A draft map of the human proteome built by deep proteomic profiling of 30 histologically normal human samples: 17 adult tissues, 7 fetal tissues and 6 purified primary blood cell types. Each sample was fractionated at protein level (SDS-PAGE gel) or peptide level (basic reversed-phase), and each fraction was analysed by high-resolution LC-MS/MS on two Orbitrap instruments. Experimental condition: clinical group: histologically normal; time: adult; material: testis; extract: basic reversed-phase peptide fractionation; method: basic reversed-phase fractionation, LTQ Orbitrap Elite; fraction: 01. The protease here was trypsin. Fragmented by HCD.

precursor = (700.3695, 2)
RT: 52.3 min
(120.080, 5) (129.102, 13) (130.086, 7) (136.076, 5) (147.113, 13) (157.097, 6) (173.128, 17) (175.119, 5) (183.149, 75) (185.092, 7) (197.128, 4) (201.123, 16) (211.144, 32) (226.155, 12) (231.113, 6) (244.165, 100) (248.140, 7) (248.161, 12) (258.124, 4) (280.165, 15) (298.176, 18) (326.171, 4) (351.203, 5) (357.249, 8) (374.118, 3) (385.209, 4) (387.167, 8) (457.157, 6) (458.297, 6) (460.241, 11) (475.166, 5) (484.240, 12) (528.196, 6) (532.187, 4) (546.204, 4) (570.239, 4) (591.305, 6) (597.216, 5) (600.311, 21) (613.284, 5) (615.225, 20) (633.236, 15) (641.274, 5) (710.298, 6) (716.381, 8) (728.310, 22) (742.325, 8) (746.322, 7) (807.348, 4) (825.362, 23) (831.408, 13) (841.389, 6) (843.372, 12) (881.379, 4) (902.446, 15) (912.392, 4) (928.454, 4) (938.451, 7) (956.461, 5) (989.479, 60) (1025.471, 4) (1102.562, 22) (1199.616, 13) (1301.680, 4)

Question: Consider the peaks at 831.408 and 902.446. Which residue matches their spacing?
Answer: Subtraction gives 71.038, which matches the residue mass of alanine (A) (71.037).

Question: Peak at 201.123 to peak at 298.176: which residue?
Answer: A gap of 97.053 fits proline (P), residue mass 97.053.

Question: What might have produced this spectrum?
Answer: {"ISPLSADEETIPK": "high, 99%"}

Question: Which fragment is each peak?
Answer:
mz,ion
129.102,y1-H2O
130.086,y1-NH3
147.113,y1
157.097,internal SP-CO
173.128,a2
183.149,internal PL-CO
185.092,internal SP
201.123,b2
211.144,internal PL
226.155,y2-H2O
244.165,y2
280.165,b3-H2O
298.176,b3
357.249,y3
374.118,internal DEE
385.209,internal SPLS
458.297,y4
475.166,internal DEET
484.240,internal PLSAD
591.305,y11-H2O++
600.311,y11++
613.284,internal PLSADE
716.381,y6
831.408,y7
902.446,y8
989.479,y9
1025.471,b10-H2O
1102.562,y10
1199.616,y11

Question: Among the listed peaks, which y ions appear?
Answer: y1, y2, y3, y4, y6, y7, y8, y9, y10 and y11.

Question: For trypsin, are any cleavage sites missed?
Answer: The peptide contains none.

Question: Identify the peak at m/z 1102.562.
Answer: m/z 1102.562 is assigned as y10, that is, the last 10 residues (LSADEETIPK), charge 1+.

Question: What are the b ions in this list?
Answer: b2 and b3.